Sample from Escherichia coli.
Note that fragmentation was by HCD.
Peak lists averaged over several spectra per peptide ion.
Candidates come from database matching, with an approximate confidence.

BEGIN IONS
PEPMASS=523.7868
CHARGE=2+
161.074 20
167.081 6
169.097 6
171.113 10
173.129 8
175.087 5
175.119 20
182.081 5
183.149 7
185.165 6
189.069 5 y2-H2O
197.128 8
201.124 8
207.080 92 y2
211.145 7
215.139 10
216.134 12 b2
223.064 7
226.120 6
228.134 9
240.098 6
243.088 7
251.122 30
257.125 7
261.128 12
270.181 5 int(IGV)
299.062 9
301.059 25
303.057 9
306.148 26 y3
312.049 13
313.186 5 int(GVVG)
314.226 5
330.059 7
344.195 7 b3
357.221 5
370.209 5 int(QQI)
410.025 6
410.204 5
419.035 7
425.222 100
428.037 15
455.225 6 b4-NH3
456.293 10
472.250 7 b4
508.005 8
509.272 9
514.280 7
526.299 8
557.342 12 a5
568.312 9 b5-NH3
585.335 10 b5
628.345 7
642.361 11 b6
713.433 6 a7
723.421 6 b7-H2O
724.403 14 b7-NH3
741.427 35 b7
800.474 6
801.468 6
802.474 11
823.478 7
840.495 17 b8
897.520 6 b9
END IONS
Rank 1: SKQQIGVVGM (prob. 99%)
Elemental formula: C44H79N13O14S; Monoisotopic mass: 1045.5590 Da; Bonds covered: 8 of 9; Taxon: Escherichia coli; Residues whose order the peaks leave open: S1-K2